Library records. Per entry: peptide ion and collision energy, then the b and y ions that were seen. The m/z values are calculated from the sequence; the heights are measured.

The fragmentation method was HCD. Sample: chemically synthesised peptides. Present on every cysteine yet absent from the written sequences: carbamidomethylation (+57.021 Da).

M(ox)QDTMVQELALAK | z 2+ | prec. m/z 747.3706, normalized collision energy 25
147.113  14 y1
218.150  35 y2
276.101  60 b2
331.234  27 y3
391.128  30 b3
402.271  25 y4
492.176  31 b4
515.355  13 y5
623.216  14 b5
644.398  23 y6
722.285  20 b6
772.456  59 y7
871.525  73 y8
1002.565  48 y9
1092.470  6 b9
1103.613  59 y10
1163.507  15 b10
1218.640  100 y11
1276.591  6 b11
1346.698  11 y12
1347.628  5 b12

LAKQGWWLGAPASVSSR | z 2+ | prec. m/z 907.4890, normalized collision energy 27
175.119  11 y1
262.151  4 y2
313.223  9 b3
349.183  11 y3
441.282  26 b4
448.251  5 y4
498.303  6 b5
535.283  5 y5
684.383  21 b6
703.373  61 y7
774.410  15 y8
815.428  58 y15++
831.432  100 y9
850.947  14 y16++
870.462  15 b7
944.516  64 y10
983.546  24 b8
1040.568  7 b9
1111.605  25 b10
1130.595  70 y11
1316.675  24 y12
1373.696  57 y13
1465.795  4 b14
1501.755  31 y14

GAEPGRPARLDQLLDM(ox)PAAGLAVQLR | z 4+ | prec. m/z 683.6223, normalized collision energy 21
129.066  2 b2
175.119  3 y1
208.634  1 y3++
258.108  2 b3
258.169  2 y4++
288.203  5 y2
293.687  3 y5++
350.229  6 y6++
378.740  4 y7++
414.259  6 y8++
416.262  14 y3
498.303  33 y10++
515.330  35 y4
530.618  8 b15+++
560.797  1 b11++
568.284  1 b6
571.821  1 y11++
579.630  79 b16+++
586.367  63 y5
611.981  18 b17+++
624.826  1 b12++
629.335  1 y12++
635.660  70 b18+++
659.339  30 b19+++
665.337  3 b7
678.346  34 b20+++
681.368  4 b13++
699.451  14 y6
716.041  9 b21+++
737.910  8 b14++
739.720  9 b22+++
756.473  64 y7
772.742  2 b23+++
795.423  23 b15++
815.429  1 b24+++
827.510  62 y8
868.941  100 b16++
898.547  3 y9
952.986  9 b18++
988.505  6 b19++
995.600  7 y10
1017.015  29 b20++
1073.557  3 b21++
1109.076  2 b22++

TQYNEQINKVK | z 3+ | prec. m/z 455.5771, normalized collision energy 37
147.113  57 y1
230.114  100 b2
244.663  3 y4++
246.181  47 y2
301.205  3 y5++
365.235  1 y6++
374.276  31 y3
393.177  15 b3
429.756  5 y7++
486.777  14 y8++
488.319  84 y4
507.220  11 b4
568.309  7 y9++
601.403  58 y5
636.262  11 b5
729.462  22 y6
858.504  27 y7
972.547  17 y8
1135.611  1 y9

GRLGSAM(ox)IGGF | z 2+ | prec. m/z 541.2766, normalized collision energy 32
166.086  100 y1
214.130  3 b2
223.108  47 y2
271.656  4 b6++
280.129  16 y3
327.214  1 b3
345.174  29 b7++
384.235  6 b4
393.213  8 y4
401.716  3 b8++
430.226  4 b9++
458.737  1 b10++
471.267  5 b5
542.305  32 b6
689.340  90 b7
802.424  23 b8
859.445  34 b9
916.467  26 b10

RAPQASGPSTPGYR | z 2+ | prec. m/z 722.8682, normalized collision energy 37
175.119  95 y1
228.146  36 b2
338.182  5 y2
395.204  3 y3
417.709  5 y8++
453.257  13 b4
492.257  56 y4
524.294  16 b5
593.304  11 y5
609.299  20 y12++
611.326  18 b6
644.818  4 y13++
668.347  44 b7
680.336  6 y6
777.389  19 y7
834.410  34 y8
852.432  20 b9
921.442  41 y9
953.480  70 b10
992.480  39 y10
1107.554  23 b12
1120.538  16 y11
1217.591  100 y12
1270.617  20 b13
1288.628  50 y13

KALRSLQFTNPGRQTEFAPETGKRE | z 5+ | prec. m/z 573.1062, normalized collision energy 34
148.060  100 y1
186.124  7 b5+++
200.139  7 b2
295.666  14 y5++
304.162  9 y2
335.224  4 b6++
399.253  5 b7++
408.714  82 y7++
432.257  7 y3
444.233  14 y8++
489.278  29 y4
523.311  10 b9++
568.288  7 y15+++
580.333  15 b10++
590.326  74 y5
606.303  5 y16+++
609.999  39 b16+++
689.008  8 y18+++
719.368  41 y6
798.400  13 y21+++
816.421  82 y7
850.433  18 y22+++
851.929  10 y15++
887.458  12 y8
914.495  33 b16++
959.474  8 y17++
988.029  12 b17++

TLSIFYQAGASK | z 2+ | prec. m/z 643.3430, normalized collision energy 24
147.113  1 y1
215.139  54 b2
234.145  4 y2
302.171  22 b3
305.182  3 y3
362.203  7 y4
362.685  1 y7++
415.255  5 b4
433.241  9 y5
436.219  7 y8++
492.761  2 y9++
536.277  6 y10++
561.299  11 y6
562.324  3 b5
592.819  2 y11++
724.362  37 y7
871.431  74 y8
924.483  1 b8
981.504  1 b9
984.515  20 y9
1052.541  1 b10
1071.547  100 y10
1139.573  1 b11
1184.631  1 y11